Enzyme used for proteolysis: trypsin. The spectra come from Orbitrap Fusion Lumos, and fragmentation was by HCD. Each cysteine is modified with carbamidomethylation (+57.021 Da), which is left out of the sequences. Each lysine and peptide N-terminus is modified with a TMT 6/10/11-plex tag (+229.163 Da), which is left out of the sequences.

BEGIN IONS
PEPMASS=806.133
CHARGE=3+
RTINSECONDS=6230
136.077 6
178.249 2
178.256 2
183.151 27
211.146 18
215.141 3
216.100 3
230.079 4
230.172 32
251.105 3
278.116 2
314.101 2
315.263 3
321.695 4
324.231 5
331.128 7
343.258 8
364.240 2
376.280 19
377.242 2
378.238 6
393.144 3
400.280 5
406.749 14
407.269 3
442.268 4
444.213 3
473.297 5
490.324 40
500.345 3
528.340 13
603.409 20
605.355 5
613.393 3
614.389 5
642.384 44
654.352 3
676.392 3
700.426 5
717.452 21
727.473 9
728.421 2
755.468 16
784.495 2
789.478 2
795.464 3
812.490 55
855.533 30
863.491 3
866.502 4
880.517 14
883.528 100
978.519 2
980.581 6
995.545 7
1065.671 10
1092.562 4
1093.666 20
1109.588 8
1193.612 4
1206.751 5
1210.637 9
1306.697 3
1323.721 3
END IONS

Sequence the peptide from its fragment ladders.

The uncharged mass of the precursor at m/z 806.133 (3+) is 2415.377 Da.

Take water plus a proton (19.018) as the start and read the y series from the C-terminus:
y1 376.280: +357.262 = K(+229.16)
y2 490.324: +114.044 = N
y3 603.409: +113.085 = L/I
y4 717.452: +114.043 = N
y5 880.517: +163.065 = Y
y6 995.545: +115.028 = D
y7 1109.588: +114.043 = N
y8 1210.637: +101.049 = T
y9 1323.721: +113.084 = L/I
Final y -> MH+: 1092.66 = a stretch of undetermined residues

b ions read from the N-terminal end; the starting point is a proton (1.007):
b1 343.258: +342.251 = L/I with the terminal +229.16
b2 400.280: +57.022 = G
b3 528.340: +128.060 = Q
b4 642.384: +114.044 = N
b5 755.468: +113.084 = L/I
b6 812.490: +57.022 = G
b7 883.528: +71.038 = A
b8 980.581: +97.053 = P
b9 1093.666: +113.085 = L/I
b10 1206.751: +113.085 = L/I

Match: LGQNLGAPILTNDYNLNK, calculated mass 2415.353 Da. Note that the steps do not separate L from I.

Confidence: confident
Interpreted peaks:
imm Y 136.077
int. PI-CO 183.151
int. PI 211.146
int. LT 215.141
int. TN 216.100
int. ND 230.079
whole tag 230.172
int. YN 278.116
a1 315.263
int. PIL 324.231
int. TND 331.128
b1 343.258
y1 376.280
int. NDY 393.144
b2 400.280
int. ILTN 442.268
int. LTND 444.213
y2-NH3 473.297
y2 490.324
a3 500.345
b3 528.340
y3 603.409
a4 614.389
b4 642.384
int. PILTND 654.352
y4-NH3 700.426
y4 717.452
a5 727.473
b5 755.468
a6 784.495
b6-NH3 795.464
b6 812.490
a7 855.533
y5-NH3 863.491
b7-NH3 866.502
y5 880.517
b7 883.528
y6-NH3 978.519
b8 980.581
y6 995.545
a9 1065.671
y7-NH3 1092.562
b9 1093.666
y7 1109.588
y8-NH3 1193.612
b10 1206.751
y8 1210.637
y9-NH3 1306.697
y9 1323.721